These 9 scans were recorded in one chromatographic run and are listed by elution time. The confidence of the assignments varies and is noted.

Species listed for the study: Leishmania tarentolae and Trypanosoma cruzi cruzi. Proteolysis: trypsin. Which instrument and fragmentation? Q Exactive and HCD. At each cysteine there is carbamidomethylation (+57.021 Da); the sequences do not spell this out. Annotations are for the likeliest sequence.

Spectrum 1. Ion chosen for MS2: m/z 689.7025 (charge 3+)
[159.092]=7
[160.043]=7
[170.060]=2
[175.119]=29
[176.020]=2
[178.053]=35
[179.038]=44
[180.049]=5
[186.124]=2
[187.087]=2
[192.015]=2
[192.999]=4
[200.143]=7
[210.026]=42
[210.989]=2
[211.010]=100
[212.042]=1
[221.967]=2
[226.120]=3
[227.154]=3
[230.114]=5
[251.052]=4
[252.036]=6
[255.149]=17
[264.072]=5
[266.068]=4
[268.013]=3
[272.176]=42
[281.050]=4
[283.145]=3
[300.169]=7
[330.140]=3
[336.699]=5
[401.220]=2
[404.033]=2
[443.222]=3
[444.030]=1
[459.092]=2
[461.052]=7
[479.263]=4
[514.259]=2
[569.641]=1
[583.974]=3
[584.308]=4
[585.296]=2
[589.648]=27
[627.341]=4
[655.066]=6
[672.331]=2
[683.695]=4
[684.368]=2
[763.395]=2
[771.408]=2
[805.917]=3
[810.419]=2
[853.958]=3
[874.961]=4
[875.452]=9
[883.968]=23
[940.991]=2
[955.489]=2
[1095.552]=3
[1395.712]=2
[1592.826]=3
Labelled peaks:
175.119,y1
336.699,y6^2
401.220,y7^2
479.263,y9^2
771.408,y14^2
883.968,y16^2
589.648,y16^3
627.341,y17^3
300.169,b2
874.961,y16-H2O^2
875.452,y16-NH3^2
272.176,a2
683.695,prec-NH3^3
159.092,immonium W
Best match: WLPQEGRIEGVEGGVQRR at M+1
Estimated probability: 90%
Source protein: Uncharacterized protein (LtaPh_0501300, A0A640K9F6)

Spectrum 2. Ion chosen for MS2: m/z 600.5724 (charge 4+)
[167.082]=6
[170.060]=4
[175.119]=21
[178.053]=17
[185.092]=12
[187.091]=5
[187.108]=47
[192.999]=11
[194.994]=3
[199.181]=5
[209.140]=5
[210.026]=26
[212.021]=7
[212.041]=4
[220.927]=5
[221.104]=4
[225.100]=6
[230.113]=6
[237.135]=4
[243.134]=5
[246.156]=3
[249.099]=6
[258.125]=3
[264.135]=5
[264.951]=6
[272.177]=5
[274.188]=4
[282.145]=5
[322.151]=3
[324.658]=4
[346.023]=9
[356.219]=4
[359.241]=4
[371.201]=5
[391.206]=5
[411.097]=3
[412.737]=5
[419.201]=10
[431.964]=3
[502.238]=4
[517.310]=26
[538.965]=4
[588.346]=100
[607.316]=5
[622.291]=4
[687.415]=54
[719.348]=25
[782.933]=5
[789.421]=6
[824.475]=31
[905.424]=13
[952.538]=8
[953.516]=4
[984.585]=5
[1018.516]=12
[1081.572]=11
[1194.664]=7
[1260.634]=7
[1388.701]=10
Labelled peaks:
175.119,y1
246.156,y2
359.241,y3
517.310,y5
588.346,y6
687.415,y7
824.475,y8
412.737,y8^2
952.538,y9
1081.572,y10
1194.664,y11
782.933,y14^2
187.108,b2
167.082,internal SP-H2O
185.092,internal SP
209.140,internal HV-CO
225.100,internal SH
230.113,internal TQ
237.135,internal HV
243.134,internal LE
258.125,internal AW
264.135,internal SPP-H2O
282.145,internal SPP
322.151,internal PSH
356.219,internal LLE
419.201,internal PPSH
622.291,internal PSHTQA
Best match: VSPPSHTQAWLLEQHVAGTLAR at M+1
Estimated probability: 99%
Source protein: Uncharacterized protein (LtaPh_1604200, A0A640KEA1)

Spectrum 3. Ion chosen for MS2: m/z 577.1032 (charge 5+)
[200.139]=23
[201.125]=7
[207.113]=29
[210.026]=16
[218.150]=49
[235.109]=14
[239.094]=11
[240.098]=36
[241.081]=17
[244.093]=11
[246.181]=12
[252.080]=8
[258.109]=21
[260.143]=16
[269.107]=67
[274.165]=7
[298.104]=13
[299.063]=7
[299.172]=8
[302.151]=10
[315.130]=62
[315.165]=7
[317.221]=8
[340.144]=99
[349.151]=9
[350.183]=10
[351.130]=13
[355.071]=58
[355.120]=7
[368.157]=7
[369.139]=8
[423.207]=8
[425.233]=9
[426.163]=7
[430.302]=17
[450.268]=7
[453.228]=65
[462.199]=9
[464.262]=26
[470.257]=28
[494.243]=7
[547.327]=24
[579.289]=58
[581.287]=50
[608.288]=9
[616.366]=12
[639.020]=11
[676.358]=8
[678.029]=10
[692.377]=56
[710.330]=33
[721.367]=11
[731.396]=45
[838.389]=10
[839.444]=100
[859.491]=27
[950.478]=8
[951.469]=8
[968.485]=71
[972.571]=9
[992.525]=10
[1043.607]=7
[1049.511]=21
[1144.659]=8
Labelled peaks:
218.150,y2
317.221,y3
430.302,y4
616.366,y6
731.396,y7
859.491,y8
972.571,y9
1043.607,y10
1144.659,y11
639.020,y20^3
269.107,b2
340.144,b3
453.228,b4
581.287,b5
710.330,b6
838.389,b7
200.139,y2-H2O
201.125,y2-NH3
425.233,a4
258.109,internal DAA
315.130,internal QDA
315.165,internal KDA
Best match: MHALQEQQDAAAAKATATALKDADIVAK at M+1
Estimated probability: 98%
Source protein: Uncharacterized protein (LtaPh_3535400, A0A640KU25)

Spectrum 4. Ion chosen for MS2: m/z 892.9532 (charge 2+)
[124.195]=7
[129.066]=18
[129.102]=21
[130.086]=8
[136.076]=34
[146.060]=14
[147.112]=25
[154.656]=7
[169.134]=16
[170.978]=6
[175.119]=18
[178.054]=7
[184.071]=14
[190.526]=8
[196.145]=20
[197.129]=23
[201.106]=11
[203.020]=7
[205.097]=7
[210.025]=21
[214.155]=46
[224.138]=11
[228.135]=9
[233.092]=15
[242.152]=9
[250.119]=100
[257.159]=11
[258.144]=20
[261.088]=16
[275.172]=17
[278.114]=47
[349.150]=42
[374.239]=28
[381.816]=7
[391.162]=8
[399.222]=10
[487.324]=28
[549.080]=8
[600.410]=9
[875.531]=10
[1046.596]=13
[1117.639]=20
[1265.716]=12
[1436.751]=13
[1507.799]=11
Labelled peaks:
147.112,y1
275.172,y2
374.239,y3
487.324,y4
600.410,y5
875.531,y7
1046.596,y9
1117.639,y10
1436.751,y13
1507.799,y14
278.114,b2
349.150,b3
129.102,y1-H2O
130.086,y1-NH3
257.159,y2-H2O
258.144,y2-NH3
261.088,b2-NH3
250.119,a2
129.066,internal AG
205.097,internal GF
228.135,internal VQ
391.162,internal AN[Deamidated]GF
136.076,immonium Y
Best match: NYAN[Deamidated]GFAGNQFLLVQK
Estimated probability: 90%
Source protein: Metallo-beta-lactamase family protein-like protein (LtaPh_2308000, A0A640KI35)

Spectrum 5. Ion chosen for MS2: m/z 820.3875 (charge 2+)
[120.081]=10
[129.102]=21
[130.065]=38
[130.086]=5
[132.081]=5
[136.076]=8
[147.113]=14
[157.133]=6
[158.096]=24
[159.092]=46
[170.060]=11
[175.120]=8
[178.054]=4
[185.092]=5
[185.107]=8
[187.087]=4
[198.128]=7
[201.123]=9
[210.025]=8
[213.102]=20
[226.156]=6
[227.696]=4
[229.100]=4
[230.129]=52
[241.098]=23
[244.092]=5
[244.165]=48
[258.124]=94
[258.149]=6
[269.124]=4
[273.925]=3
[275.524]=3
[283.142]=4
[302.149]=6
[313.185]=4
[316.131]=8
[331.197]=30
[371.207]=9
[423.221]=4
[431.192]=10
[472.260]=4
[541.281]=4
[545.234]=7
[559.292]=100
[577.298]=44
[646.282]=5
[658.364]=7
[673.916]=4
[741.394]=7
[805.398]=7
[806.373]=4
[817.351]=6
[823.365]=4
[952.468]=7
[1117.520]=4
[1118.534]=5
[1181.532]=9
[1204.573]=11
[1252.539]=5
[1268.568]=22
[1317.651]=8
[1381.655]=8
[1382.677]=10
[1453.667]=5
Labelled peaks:
147.113,y1
244.165,y2
331.197,y3
559.292,y5
658.364,y6
805.398,y7
952.468,y8
1181.532,y10
1268.568,y11
1381.655,y12
258.124,b2
371.207,b3
129.102,y1-H2O
130.086,y1-NH3
226.156,y2-H2O
313.185,y3-H2O
541.281,y5-H2O
741.394,y7-CH4SO
1204.573,y11-CH4SO
1317.651,y12-CH4SO
817.351,b7-NH3
230.129,a2
185.092,internal SP
201.123,internal LS
229.100,internal PM
316.131,internal PMS
120.081,immonium F
159.092,immonium W
Best match: WALSDNFM[Oxidation]VPMSPK at M+1
Estimated probability: 99%
Source protein: Uncharacterized protein (LtaPh_1301300, A0A640KC34)

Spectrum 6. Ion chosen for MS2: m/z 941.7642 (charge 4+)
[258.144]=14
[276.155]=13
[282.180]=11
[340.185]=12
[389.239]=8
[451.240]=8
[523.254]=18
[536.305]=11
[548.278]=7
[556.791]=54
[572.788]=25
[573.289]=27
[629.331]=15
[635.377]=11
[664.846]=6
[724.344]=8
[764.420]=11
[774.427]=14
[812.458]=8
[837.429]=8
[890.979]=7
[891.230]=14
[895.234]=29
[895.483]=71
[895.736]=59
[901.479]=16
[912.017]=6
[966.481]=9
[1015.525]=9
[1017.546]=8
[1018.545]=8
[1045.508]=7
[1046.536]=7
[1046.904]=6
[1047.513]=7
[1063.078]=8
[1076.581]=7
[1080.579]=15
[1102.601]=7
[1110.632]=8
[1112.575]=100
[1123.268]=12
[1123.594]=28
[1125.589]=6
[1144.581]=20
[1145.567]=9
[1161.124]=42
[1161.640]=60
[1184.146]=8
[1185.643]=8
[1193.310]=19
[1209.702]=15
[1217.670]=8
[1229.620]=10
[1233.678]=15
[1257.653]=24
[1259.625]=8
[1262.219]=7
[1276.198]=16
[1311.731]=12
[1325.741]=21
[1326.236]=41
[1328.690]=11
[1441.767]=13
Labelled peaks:
276.155,y2
389.239,y3
536.305,y4
635.377,y5
764.420,y6
901.479,y7
451.240,y7^2
1015.525,y8
1112.575,y9
556.791,y9^2
1063.078,y18^2
1161.124,y20^2
774.427,y20^3
1217.670,y21^2
1017.546,y26^3
1123.268,y29^3
1193.310,y31^3
895.234,y31^4
282.180,b3
1229.620,b11
1328.690,b12
664.846,b12^2
1441.767,b13
1276.198,b23^2
1325.741,b24^2
258.144,y2-H2O
548.278,y9-NH3^2
340.185,internal PIE
724.344,internal PNHEVF
895.483,y31^4 iso1
895.736,y31^4 iso2
1123.594,y29^3 iso1
1326.236,b24^2 iso1
Best match: LAPIETSMRTEVLPVVIRPPTSYVPNHEVFLEK at M+2
Estimated probability: 99%
Source protein: Small ribosomal subunit protein mS41 (LtaPh_3306500, A0A640KQY2)

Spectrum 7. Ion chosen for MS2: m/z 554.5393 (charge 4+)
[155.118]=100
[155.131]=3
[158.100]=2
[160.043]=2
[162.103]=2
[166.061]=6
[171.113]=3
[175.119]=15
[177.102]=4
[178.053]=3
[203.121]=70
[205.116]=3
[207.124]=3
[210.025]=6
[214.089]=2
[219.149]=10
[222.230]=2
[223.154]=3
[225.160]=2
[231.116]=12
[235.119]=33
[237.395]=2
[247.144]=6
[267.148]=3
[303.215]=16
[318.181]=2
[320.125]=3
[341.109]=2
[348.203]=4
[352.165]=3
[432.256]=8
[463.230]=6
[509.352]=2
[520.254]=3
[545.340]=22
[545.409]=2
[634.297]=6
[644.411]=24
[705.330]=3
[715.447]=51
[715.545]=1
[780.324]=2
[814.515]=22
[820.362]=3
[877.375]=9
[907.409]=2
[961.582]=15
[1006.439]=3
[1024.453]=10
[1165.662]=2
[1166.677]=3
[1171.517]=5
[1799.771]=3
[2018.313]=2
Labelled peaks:
175.119,y1
303.215,y2
432.256,y3
545.340,y4
644.411,y5
715.447,y6
814.515,y7
961.582,y8
231.116,b2
203.121,a2
171.113,internal VA
207.124,internal PH-CO
219.149,internal FV-CO
235.119,internal PH
247.144,internal FV
318.181,internal FVA
320.125,internal DGF
348.203,internal PHL
352.165,internal GFF
463.230,internal PHLN[Deamidated]
520.254,internal PHLN[Deamidated]G
634.297,internal PHLN[Deamidated]GN
Best match: VMPHLN[Deamidated]GNADGFFVAVLEKR
Estimated probability: 75%
Could also be: VMPHLNGN[Deamidated]ADGFFVAVLEKR (confidence 15%)
Source protein: SAM-dependent MTase RsmB/NOP-type domain-containing protein (LtaPh_1712800, A0A640KE08)

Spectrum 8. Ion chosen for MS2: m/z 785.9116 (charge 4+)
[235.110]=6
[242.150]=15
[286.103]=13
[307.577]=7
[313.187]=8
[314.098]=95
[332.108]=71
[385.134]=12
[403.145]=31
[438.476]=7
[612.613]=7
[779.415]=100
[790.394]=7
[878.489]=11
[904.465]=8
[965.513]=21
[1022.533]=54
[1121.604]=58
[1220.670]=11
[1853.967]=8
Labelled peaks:
779.415,y7
878.489,y8
965.513,y9
1022.533,y10
1121.604,y11
1220.670,y12
332.108,b3
403.145,b4
314.098,b3-H2O
385.134,b4-H2O
242.150,internal VAA
Best match: DSEAPTPTQQHILSVLNSVVGSVPHEVAAR at M+2
Estimated probability: 90%
Source protein: Uncharacterized protein (LtaPh_2716000, A0A640KLB1)

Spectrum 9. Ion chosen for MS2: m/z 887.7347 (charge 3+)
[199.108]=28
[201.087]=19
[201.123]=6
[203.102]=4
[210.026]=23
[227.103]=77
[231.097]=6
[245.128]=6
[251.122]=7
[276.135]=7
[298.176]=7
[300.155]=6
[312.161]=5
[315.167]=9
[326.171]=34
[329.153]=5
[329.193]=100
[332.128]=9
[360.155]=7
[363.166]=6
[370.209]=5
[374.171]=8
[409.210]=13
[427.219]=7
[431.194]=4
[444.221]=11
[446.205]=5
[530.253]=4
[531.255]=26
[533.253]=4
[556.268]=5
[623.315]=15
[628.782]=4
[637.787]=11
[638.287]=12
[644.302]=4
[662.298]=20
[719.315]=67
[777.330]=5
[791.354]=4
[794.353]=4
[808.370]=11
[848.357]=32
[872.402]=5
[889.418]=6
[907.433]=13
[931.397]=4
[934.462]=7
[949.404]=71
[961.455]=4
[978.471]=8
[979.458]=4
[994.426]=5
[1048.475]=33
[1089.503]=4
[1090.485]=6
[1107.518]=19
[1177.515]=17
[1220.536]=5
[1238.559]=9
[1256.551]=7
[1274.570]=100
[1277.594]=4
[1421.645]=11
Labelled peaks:
329.193,y3
444.221,y4
531.255,y5
662.298,y6
719.315,y7
848.357,y8
949.404,y9
1048.475,y10
1177.515,y11
1274.570,y12
637.787,y12^2
1421.645,y13
201.123,b2
315.167,b3
446.205,b4
808.370,b7
907.433,b8
978.471,b9
1107.518,b10
1238.559,b11
931.397,y9-H2O
1256.551,y12-H2O
628.782,y12-H2O^2
889.418,b8-H2O
1089.503,b10-H2O
1090.485,b10-NH3
1220.536,b11-H2O
199.108,internal PE-CO
201.087,internal AE
203.102,internal TE-CO
227.103,internal PE
231.097,internal TE
245.128,internal FP
276.135,internal FQ
300.155,internal VAE
326.171,internal PEV
332.128,internal AEM
363.166,internal SFQ
374.171,internal FPE
427.219,internal PEVT
431.194,internal VAEM
638.287,y12^2 iso1
Best match: LSNMSFQVAEMFPEVTEGMSDGPR at M+2
Estimated probability: 99%
Source protein: Uncharacterized protein (LtaPh_2800100, A0A640KJM6)